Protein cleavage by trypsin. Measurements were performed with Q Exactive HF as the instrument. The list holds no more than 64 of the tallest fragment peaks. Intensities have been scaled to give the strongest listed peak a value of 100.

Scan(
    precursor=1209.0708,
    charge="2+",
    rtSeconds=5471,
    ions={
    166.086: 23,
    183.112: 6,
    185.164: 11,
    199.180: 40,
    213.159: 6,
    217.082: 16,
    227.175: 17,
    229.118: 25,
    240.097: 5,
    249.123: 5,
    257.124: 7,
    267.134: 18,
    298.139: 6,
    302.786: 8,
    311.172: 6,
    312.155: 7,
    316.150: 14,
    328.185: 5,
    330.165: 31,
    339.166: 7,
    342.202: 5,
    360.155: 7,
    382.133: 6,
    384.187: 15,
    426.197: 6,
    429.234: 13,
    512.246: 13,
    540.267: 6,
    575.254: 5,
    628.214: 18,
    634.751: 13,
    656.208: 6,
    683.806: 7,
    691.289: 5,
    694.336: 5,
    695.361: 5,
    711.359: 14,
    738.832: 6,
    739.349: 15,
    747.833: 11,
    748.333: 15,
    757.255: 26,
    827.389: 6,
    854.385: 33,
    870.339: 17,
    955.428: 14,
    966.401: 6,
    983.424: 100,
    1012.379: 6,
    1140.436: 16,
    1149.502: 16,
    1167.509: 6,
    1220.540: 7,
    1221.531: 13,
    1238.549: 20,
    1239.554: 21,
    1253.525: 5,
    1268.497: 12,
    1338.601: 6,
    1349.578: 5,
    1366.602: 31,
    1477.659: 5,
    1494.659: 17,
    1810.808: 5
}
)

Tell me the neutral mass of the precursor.
Using (m/z − 1.00728) × 2, the mass is 2416.127 Da.

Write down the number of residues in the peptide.
21 residues.

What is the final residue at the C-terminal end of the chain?
Phenylalanine, symbol F.

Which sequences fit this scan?
1. IITC[Carbamidomethyl]NHDEPSAQQVTDLVETF, 99%

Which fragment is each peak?
b8 983.42, a2 199.18, b7 854.39, b12 1366.60, int(TDL) 330.17, int(DL) 229.12, y1 166.09, b11 isotope 1239.55, b11 1238.55, y2 267.13, b2 227.18, b13 1494.66, int(TD) 217.08, b10-H2O 1149.50, b13++ isotope 748.33, int(PSAQ) 384.19, b6 739.35, a6 711.36, int(VTD) 316.15, a8 955.43, int(PSAQQ) 512.25, int(VTDL) 429.23, b13++ 747.83, int(LV-CO) 185.16, b12++ 683.81, b11-H2O 1220.54, int(TDL-H2O) 312.16, int(QQ) 257.12, int(VTD-H2O) 298.14, a12 1338.60, b8-NH3 966.40, b10 1167.51, int(LV) 213.16, b13-H2O++ 738.83, int(HDE) 382.13, int(DLV) 328.19, b12-NH3 1349.58, int(LVE) 342.20, b10-H2O++ 575.25, y2-H2O 249.12